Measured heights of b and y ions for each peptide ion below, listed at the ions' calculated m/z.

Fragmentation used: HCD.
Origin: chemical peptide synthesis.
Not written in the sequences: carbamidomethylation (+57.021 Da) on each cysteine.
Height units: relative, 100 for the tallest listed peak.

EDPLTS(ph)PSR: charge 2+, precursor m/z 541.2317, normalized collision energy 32
175.119 52 y1
245.077 15 b2
262.151 3 y2
342.130 3 b3
359.204 41 y3
419.197 100 y7^2
526.202 11 y4
627.250 31 y5
740.334 20 y6
837.387 27 y7

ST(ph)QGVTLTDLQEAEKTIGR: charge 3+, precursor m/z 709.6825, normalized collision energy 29
175.119 9 y1
232.140 9 y2
345.224 7 y3
387.727 9 y7^2
446.272 21 y4
572.820 25 y10^2
574.367 19 y5
630.333 14 y11^2
680.857 55 y12^2
703.410 24 y6
737.399 30 y13^2
774.447 32 y7
787.923 100 y14^2
837.457 15 y15^2
865.968 56 y16^2
903.489 32 y8
1031.548 20 y9

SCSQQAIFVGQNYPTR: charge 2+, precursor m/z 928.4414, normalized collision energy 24
248.070 8 b2
373.219 30 y3
463.161 9 b4
536.283 8 y4
591.219 11 b5
662.256 14 b6
775.340 22 b7
778.384 7 y6
835.406 77 y7
922.409 14 b8
934.474 32 y8
1021.477 16 b9
1081.542 100 y9
1194.627 44 y10
1265.664 36 y11
1393.722 20 y12

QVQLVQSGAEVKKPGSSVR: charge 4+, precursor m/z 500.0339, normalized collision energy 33
175.119 9 y1
228.134 20 b2
301.666 14 y6^2
356.193 11 b3
361.219 2 y3
365.714 7 y7^2
386.559 5 y11^3
405.567 7 y12^3
429.761 6 y8^2
434.577 12 y13^3
448.251 2 y4
469.277 14 b4
477.263 5 y14^3
479.296 15 y9^2
505.273 6 y5
510.286 2 y15^3
543.817 12 y10^2
568.345 7 b5
579.336 14 y11^2
602.326 89 y6
607.846 36 y12^2
608.339 17 b18^3
651.362 100 y13^2
715.392 37 y14^2
730.421 27 y7
764.926 12 y15^2
821.468 2 y16^2
858.516 16 y8
957.584 5 y9

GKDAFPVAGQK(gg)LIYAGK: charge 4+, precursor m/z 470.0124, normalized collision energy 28
147.113 14 y1
186.124 10 b2
204.134 39 y2
219.621 3 y4^2
260.132 4 b5^2
275.171 40 y3
301.151 7 b3
308.658 93 b6^2
358.192 9 b7^2
372.188 18 b4
393.711 4 b8^2
438.235 94 y4
453.598 16 y12^3
453.774 5 y7^2
486.251 3 b10^2
517.803 13 y8^2
519.256 100 b5
546.314 30 y9^2
551.319 55 y5
581.833 96 y10^2
607.320 7 b11^2
616.309 33 b6
631.367 23 y11^2
663.862 10 b12^2
664.403 33 y6
679.893 38 y12^2
715.377 16 b7
786.414 7 b8
906.541 19 y7
1091.621 6 y9
1162.658 6 y10

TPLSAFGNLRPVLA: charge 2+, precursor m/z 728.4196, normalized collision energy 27
199.108 42 b2
203.139 18 y2
312.192 44 b3
399.260 18 y4
470.261 27 b5
529.293 12 b10^2
555.361 26 y5
617.329 23 b6
627.354 41 b12^2
629.369 9 y12^2
668.445 9 y6
677.896 52 y13^2
683.896 61 b13^2
782.488 21 y7
788.394 7 b8
839.510 84 y8
986.578 100 y9
1057.615 95 y10
1144.647 95 y11
1257.731 34 y12

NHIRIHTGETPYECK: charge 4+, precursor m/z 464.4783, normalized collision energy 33
147.113 25 y1
252.109 37 b2
291.500 4 b7^3
307.143 78 y2
348.655 65 y5^2
353.521 7 b9^3
365.193 8 b3
386.222 22 b6^2
387.204 4 b10^3
436.186 36 y3
436.746 14 b7^2
465.257 36 b8^2
529.778 100 b9^2
580.302 31 b10^2
599.249 82 y4
634.378 10 b5
696.302 58 y5
771.437 20 b6
1058.549 2 b9

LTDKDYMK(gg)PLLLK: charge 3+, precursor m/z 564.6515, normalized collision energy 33
147.113 23 y1
187.144 24 y3^2
215.139 16 b2
260.197 26 y2
292.213 9 y5^2
330.166 2 b3
373.281 17 y3
413.281 3 y6^2
458.261 2 b4
478.802 4 y7^2
486.365 5 y4
555.268 6 b8^2
573.288 11 b5
583.418 100 y5
617.847 2 y9^2
660.337 4 b10^2
681.894 15 y10^2
716.879 2 b11^2
736.351 15 b6
739.408 23 y11^2
773.421 2 b12^2
789.932 52 y12^2
825.556 22 y6
867.392 16 b7
956.596 9 y7
1109.530 4 b8
1119.659 10 y8
1206.582 2 b9
1234.686 13 y9
1319.666 3 b10
1432.750 2 b11

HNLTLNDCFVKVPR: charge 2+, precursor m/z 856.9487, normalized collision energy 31
175.119 9 y1
252.109 100 b2
272.172 48 y2
365.193 26 b3
371.240 19 y3
466.241 12 b4
499.335 15 y4
579.325 9 b5
598.404 6 y5
624.332 2 y10^2
674.856 6 y11^2
693.368 5 b6
721.366 3 b12^2
731.398 4 y12^2
745.472 6 y6
788.419 23 y13^2
808.395 14 b7
905.503 33 y7
968.425 1 b8
1020.530 16 y8
1115.494 3 b9
1134.572 38 y9
1214.562 7 b10
1247.656 27 y10
1342.657 6 b11
1348.704 46 y11
1441.726 6 b12
1461.788 44 y12
1575.831 19 y13

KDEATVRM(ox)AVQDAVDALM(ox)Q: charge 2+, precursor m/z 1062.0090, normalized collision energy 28
147.076 12 y1
244.129 7 b2
294.112 100 y2
373.172 4 b3
407.196 29 y3
444.209 2 b4
478.233 21 y4
545.257 2 b5
559.287 1 b10^2
593.260 18 y5
644.325 6 b6
680.830 4 b12^2
692.328 8 y6
716.348 6 b13^2
763.365 12 y7
765.883 12 b14^2
800.426 7 b7
823.396 33 b15^2
858.915 46 b16^2
878.392 4 y8
915.457 62 b17^2
940.448 2 y17^2
947.461 4 b8
988.974 68 b18^2
1006.451 7 y9
1018.499 5 b9
1117.567 17 b10
1245.626 7 b11
1360.653 10 b12
1431.690 4 b13
1530.758 5 b14